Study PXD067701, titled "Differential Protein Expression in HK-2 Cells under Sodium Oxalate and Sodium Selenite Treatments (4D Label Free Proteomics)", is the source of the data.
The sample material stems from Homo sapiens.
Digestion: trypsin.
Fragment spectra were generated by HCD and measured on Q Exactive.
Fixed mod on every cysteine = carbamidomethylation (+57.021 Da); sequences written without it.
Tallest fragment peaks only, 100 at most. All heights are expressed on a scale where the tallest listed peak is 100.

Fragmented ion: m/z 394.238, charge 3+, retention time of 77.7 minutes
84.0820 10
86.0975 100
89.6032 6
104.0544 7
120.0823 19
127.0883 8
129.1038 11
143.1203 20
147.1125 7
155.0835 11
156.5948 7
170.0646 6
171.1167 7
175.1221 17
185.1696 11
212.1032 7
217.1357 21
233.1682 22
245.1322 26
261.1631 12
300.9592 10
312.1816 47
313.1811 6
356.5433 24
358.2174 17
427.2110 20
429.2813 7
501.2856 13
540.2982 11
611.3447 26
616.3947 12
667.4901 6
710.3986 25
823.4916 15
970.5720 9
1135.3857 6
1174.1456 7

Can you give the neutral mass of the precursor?
The calculation (m/z − 1.00728) × 3 returns 1179.692 Da.

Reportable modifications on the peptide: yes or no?
No.

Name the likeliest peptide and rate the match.
LPFLVALDHR (0.99)

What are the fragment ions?
86.0975 immonium L/I
120.0823 immonium F
143.1203 internal VA-28
156.5948 y2^2+
171.1167 internal VA
175.1221 y1
217.1357 internal PF-28
233.1682 internal FL-28
245.1322 internal PF
261.1631 internal FL
312.1816 y2
356.5433 y9^3+
358.2174 b3
427.2110 y3
540.2982 y4
710.3986 y6
823.4916 y7
970.5720 y8